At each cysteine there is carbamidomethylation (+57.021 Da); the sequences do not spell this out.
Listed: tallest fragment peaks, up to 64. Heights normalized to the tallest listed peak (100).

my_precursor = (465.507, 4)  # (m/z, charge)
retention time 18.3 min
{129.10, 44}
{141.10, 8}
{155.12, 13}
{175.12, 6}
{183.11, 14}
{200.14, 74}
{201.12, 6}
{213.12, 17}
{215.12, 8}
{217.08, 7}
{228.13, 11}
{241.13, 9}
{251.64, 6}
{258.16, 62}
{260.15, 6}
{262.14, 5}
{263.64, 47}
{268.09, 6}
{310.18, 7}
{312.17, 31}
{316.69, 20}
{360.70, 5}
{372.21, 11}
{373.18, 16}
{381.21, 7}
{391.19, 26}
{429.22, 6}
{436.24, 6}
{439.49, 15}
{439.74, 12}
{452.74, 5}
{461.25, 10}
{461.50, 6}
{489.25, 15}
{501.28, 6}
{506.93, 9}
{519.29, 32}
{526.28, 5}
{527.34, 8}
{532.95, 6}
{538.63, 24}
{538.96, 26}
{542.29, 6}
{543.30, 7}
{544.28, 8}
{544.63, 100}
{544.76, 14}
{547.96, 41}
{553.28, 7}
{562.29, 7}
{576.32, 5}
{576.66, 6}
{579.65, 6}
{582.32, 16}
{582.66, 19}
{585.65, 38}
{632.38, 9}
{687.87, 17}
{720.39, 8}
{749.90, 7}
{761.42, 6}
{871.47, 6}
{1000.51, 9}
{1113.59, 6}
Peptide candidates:
* NILREKQTDEIKDTR (confidence 99%)
Modifications: none
Bonds covered: 10 of 14
Taxon: Homo sapiens
Observed mass: 1857.999 Da
Order not fixed by the main ion series: R4-K6, T8-D9, D13-T14
Explained peaks: 544.63 -> y13^3+; 200.14 -> a2; 258.16 -> y2-18; 519.29 -> y4; 391.19 -> y3; 316.69 -> y5^2+; 582.66 -> y14^3+ iso1; 582.32 -> y14^3+; 373.18 -> y3-18; 489.25 -> y8^2+; 372.21 -> y6-18^2+; 228.13 -> b2; 461.25 -> precursor-17^4+; 506.93 -> y12^3+; 544.28 -> y9-18^2+; 381.21 -> y6^2+; 553.28 -> y9^2+; 217.08 -> internal TD; 251.64 -> y4-17^2+; 175.12 -> y1; 501.28 -> y4-18; 260.15 -> y4^2+; 461.50 -> precursor-17^4+ iso1; 761.42 -> y6

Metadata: This one is from Homo sapiens. Conditions of this sample: material: breast milk. Enzyme: trypsin. Ions fragmented via HCD.